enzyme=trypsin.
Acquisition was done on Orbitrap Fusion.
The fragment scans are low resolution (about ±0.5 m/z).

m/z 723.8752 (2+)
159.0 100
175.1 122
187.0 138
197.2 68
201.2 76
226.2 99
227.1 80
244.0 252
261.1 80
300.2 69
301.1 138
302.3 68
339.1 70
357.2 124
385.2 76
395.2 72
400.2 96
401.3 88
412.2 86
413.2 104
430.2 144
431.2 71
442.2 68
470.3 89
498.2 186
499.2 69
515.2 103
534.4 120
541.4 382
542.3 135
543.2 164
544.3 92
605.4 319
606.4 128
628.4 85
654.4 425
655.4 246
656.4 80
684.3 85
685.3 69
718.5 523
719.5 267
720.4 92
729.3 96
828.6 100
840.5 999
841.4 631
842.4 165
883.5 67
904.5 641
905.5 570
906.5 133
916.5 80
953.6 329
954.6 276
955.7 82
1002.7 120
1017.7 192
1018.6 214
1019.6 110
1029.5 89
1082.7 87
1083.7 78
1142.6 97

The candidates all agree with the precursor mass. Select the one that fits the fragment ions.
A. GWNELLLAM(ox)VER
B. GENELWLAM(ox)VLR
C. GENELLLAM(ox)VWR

Candidate B: GENELWLAM(ox)VLR.

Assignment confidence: firm
Peak assignments:
| m/z | ion |
|---|---|
| 175.1 | y1 +R |
| 534.4 | y4 +M(ox)VL |
| 605.4 | y5 +A |
| 718.5 | y6 +L |
| 904.5 | y7 +W |
| 1017.7 | y8 +L |
| 187.0 | b2 +GE |
| 301.1 | b3 +N |
| 430.2 | b4 +E |
| 543.2 | b5 +L |
| 729.3 | b6 +W |
| 412.2 | b4-H2O |
| 413.2 | b4-NH3 |
| 1142.6 | b10-NH3 |
| 515.2 | a5 |
| 606.4 | y5 isotope |
| 719.5 | y6 isotope |